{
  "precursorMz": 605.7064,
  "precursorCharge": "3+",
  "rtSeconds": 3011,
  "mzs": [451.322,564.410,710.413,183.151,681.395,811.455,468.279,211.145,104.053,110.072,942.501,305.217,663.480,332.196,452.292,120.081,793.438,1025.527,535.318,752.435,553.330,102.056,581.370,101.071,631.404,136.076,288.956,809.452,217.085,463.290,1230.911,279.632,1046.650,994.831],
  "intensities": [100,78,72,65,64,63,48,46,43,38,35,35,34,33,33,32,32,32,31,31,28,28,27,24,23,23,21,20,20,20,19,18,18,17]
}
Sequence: (tmtpro)-YIETMPLVIK(tmtpro), probability 0.99
Theoretical neutral mass: 1814.0873 Da
Bond coverage: 8 of 9
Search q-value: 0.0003
Residues the ladder does not order: P6-L7
Explained peaks: y1 (451.322); y2 (564.410); y3 (663.480); b1 (468.279); b2 (581.370); b3 (710.413); b4 (811.455); b5 (942.501); b4-H2O (793.438); internal-PL-CO (183.151); internal-PL (211.145); immonium E (102.056); immonium M (104.053); immonium Y (136.076); tag ion (305.217)

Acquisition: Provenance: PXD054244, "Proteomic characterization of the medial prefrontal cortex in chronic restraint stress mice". Material from Mus musculus was analysed. Conditions of this sample: material: medial prefrontal cortex. Enzyme used for proteolysis: trypsin. Which instrument? Orbitrap Fusion Lumos.